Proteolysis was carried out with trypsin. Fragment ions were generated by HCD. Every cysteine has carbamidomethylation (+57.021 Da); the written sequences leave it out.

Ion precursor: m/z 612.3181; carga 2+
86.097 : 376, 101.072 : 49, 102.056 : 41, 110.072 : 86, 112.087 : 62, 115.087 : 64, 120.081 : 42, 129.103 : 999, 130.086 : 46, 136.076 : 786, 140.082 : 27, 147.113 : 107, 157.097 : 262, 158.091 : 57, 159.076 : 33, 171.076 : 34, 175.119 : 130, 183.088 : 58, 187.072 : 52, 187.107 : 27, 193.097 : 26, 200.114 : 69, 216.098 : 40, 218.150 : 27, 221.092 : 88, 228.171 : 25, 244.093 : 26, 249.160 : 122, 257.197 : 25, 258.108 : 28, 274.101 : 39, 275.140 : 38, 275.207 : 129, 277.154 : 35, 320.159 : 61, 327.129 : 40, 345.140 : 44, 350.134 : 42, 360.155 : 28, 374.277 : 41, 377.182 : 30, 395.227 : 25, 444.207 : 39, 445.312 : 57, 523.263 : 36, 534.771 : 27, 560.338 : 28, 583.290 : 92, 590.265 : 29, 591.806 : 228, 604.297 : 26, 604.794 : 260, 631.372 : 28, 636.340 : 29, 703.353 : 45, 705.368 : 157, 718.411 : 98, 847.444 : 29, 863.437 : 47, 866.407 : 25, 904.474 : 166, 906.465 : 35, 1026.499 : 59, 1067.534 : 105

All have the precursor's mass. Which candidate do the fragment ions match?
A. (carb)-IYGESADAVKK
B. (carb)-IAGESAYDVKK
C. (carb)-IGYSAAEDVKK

Which one? A, (carb)-IYGESADAVKK. The counts of b and y ions that match are 13 for A, 5 for B and 7 for C.

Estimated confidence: 99%
Assigned peaks: 129.10: a1 | 136.08: immonium Y | 86.10: immonium L/I | 157.10: b1 | 904.47: y9 | 275.21: y2 | 147.11: y1 | 1067.53: y10 | 718.41: y7 | 221.09: YG internal | 320.16: b2 | 445.31: y4 | 187.07: GE internal | 130.09: y1-NH3 | 345.14: GESA internal | 350.13: YGE internal | 374.28: y3 | 102.06: immonium E | 274.10: GES internal | 159.08: SA internal | 377.18: b3 | 847.44: y8 | 560.34: y5 | 631.37: y6 | 258.11: ADA internal | 193.10: YG-CO internal | 257.20: y2-H2O | 228.17: VK internal